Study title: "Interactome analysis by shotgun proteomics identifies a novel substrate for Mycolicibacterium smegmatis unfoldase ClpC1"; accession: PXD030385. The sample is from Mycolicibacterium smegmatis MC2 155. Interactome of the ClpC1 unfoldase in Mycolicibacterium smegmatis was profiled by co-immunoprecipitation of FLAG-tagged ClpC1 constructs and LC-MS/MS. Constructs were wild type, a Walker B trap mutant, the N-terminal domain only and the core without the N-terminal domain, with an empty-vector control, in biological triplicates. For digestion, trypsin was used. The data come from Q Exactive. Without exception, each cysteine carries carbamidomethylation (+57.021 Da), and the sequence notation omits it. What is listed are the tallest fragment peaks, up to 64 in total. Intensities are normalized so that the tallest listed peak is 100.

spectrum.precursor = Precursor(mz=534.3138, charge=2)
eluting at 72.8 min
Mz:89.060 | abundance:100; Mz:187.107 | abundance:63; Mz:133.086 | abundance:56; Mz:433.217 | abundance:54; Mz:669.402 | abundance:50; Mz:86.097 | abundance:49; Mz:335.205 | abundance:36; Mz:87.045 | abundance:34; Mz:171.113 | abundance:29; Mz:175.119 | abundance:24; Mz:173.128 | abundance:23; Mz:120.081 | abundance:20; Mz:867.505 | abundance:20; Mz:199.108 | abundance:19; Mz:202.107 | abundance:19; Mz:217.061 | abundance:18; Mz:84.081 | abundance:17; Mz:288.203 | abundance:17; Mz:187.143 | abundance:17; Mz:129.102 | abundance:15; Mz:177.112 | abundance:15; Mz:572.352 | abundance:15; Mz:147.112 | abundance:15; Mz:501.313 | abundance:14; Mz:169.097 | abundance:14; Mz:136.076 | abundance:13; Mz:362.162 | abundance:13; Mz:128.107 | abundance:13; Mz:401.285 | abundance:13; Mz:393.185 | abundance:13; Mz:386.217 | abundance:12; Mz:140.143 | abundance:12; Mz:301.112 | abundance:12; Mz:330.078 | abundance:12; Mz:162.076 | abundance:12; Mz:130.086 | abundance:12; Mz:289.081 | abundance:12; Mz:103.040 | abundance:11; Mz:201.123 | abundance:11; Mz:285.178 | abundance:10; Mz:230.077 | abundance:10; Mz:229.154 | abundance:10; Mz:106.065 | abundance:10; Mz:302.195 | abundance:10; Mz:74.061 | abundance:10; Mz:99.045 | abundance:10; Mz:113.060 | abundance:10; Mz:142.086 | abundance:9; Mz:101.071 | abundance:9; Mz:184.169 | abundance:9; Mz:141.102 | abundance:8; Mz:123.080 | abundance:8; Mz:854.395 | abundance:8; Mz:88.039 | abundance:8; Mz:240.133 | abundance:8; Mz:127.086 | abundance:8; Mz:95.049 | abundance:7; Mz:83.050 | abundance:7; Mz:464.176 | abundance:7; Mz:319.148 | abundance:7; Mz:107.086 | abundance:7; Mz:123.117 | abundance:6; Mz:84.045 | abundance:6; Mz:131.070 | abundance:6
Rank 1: VTPTPAALAAR
Probability correct: 99%
Modified residues: none; Elemental formula: C47H82N14O14; Precursor mass error: -0.4 ppm; Share of listed intensity explained: 23%; Protein: Shikimate kinase (aroK, A0QWR0); Organism: Mycolicibacterium smegmatis; Measured neutral mass: 1066.613 Da
Peak annotations:
74.061 immonium T
86.097 immonium L/I
173.128 a2
175.119 y1
201.123 b2
240.133 int(PAA)
335.205 y7++
501.313 y5
572.352 y6
669.402 y7
867.505 y9